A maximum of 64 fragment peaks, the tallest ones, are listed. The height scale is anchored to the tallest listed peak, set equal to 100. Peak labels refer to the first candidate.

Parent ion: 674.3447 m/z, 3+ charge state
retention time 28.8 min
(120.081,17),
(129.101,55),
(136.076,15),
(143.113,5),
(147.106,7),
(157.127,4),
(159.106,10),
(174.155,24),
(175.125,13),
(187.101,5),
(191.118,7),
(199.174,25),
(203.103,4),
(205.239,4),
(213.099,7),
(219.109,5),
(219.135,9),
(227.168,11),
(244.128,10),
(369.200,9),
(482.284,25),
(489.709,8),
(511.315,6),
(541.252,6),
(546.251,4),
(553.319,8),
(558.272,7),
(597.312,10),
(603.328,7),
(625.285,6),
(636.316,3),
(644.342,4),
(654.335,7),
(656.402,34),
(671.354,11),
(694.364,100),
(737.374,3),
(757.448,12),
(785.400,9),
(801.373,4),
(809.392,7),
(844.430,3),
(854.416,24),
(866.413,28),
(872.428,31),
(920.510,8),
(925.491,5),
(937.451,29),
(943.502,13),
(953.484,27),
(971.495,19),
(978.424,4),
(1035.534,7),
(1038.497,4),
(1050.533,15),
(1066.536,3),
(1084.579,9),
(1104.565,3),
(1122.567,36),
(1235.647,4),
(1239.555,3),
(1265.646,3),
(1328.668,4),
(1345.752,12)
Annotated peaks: 120.081 [immonium F], 191.118 [a_2], 203.103 [internal-TT], 369.200 [y_3], 482.284 [y_4], 558.272 [b_5], 597.312 [y_5], 671.354 [b_6], 694.364 [y_6], 785.400 [b_7], 809.392 [y_7], 844.430 [a_8], 854.416 [b_8-H2O], 866.413 [y_8], 872.428 [b_8], 937.451 [y_9], 943.502 [a_9], 953.484 [b_9-H2O], 971.495 [b_9], 1050.533 [y_10], 1084.579 [b_10]
Match: AFTTHINSVLAGDPDIGHR 99%
Mods: none; Molecular formula: C88H137N27O28; Error: -0.2 ppm; Backbone bonds with an ion: 12 of 18; Precursor neutral mass: 2020.012 Da

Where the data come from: Proteins were digested with trypsin.